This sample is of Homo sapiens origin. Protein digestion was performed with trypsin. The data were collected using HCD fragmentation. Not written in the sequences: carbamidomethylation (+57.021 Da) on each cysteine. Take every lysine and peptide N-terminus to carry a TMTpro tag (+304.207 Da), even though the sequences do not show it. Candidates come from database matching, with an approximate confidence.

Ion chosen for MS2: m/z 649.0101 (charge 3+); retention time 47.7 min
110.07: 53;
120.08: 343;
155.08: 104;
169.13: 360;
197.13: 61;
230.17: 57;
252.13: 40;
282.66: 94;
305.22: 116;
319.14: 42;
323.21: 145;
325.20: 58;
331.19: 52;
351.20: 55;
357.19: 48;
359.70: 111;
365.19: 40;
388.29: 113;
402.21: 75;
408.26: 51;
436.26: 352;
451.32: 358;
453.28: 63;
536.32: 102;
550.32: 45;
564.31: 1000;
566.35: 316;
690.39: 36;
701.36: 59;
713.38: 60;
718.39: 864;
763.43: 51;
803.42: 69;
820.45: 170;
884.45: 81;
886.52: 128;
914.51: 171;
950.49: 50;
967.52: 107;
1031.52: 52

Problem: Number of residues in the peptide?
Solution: Number of residues: 12.

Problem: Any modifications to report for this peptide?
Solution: Yes, this peptide has oxidation on M10.

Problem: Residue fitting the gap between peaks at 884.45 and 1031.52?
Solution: The spacing comes out at 147.07. That corresponds to phenylalanine (F), residue mass 147.07.

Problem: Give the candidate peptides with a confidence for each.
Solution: MQPGPVFGNM(ox)DK
Est. probability: 0.99
Other possibilities: none

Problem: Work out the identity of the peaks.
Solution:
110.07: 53 [?];
120.08: 343 [immonium F];
155.08: 104 [int. PG];
169.13: 360 [int. PV-CO];
197.13: 61 [int. PV];
230.17: 57 [?];
252.13: 40 [int. PGP];
282.66: 94 [?];
305.22: 116 [whole tag];
319.14: 42 [int. FGN];
323.21: 145 [?];
325.20: 58 [y3-CH4SO(2+)];
331.19: 52 [?];
351.20: 55 [int. PGPV];
357.19: 48 [y3(2+)];
359.70: 111 [?];
365.19: 40 [?];
388.29: 113 [?];
402.21: 75 [?];
408.26: 51 [a1];
436.26: 352 [b1];
451.32: 358 [y1];
453.28: 63 [?];
536.32: 102 [a2];
550.32: 45 [?];
564.31: 1000 [b2];
566.35: 316 [y2];
690.39: 36 [a4];
701.36: 59 [b4-NH3];
713.38: 60 [y3];
718.39: 864 [b4];
763.43: 51 [y4-CH4SO];
803.42: 69 [?];
820.45: 170 [y5-CH4SO];
884.45: 81 [y5];
886.52: 128 [a6];
914.51: 171 [b6];
950.49: 50 [?];
967.52: 107 [y6-CH4SO];
1031.52: 52 [y6]

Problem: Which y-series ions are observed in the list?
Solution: y1, y2, y3, y5 and y6.